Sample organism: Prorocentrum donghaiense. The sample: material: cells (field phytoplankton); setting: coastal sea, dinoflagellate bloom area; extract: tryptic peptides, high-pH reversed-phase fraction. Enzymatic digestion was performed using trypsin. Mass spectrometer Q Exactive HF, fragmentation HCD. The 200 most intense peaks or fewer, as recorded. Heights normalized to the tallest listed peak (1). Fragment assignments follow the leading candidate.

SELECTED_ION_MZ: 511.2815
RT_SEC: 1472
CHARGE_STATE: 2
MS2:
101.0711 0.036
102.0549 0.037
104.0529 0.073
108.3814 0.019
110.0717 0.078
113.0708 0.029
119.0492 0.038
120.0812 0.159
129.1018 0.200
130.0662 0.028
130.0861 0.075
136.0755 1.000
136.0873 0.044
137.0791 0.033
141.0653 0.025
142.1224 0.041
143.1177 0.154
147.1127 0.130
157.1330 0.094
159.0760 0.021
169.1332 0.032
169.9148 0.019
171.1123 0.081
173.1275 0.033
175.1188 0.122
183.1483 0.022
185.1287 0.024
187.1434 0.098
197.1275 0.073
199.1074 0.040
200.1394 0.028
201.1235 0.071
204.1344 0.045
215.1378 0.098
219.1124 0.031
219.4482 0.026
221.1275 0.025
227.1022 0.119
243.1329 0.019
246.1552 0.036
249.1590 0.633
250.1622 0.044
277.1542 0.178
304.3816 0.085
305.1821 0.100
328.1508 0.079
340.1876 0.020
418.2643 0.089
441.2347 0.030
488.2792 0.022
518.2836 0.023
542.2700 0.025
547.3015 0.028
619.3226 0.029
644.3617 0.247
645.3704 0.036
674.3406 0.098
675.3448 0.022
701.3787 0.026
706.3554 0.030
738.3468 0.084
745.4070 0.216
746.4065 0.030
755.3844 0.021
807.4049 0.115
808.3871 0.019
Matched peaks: {"136.0755": "imm(Y)", "249.1590": "a2", "644.3617": "y6", "745.4070": "y7", "129.1018": "y1-H2O", "277.1542": "b2", "147.1127": "y1", "227.1022": "internal PE", "305.1821": "y3", "187.1434": "internal IT-CO", "215.1378": "internal IT", "418.2643": "y4", "171.1123": "internal TP-CO", "328.1508": "internal TPE", "130.0861": "y1-NH3", "197.1275": "internal IT-H2O", "201.1235": "y4-NH3++", "204.1344": "y2", "250.1622": "a2 iso1", "199.1074": "internal TP", "102.0549": "imm(E)", "645.3704": "y6 iso1", "137.0791": "imm(Y) iso1", "441.2347": "internal ITPE", "746.4065": "y7 iso1", "547.3015": "y5", "141.0653": "internal TG-H2O", "159.0760": "internal TG", "340.1876": "internal PEI", "243.1329": "internal EI"}
Likeliest peptide: YITPEITGK (prob. 0.50); or YITPELTGK (prob. 0.50)
I/L variants: identical fragment masses.
Measured neutral mass: 1020.548 Da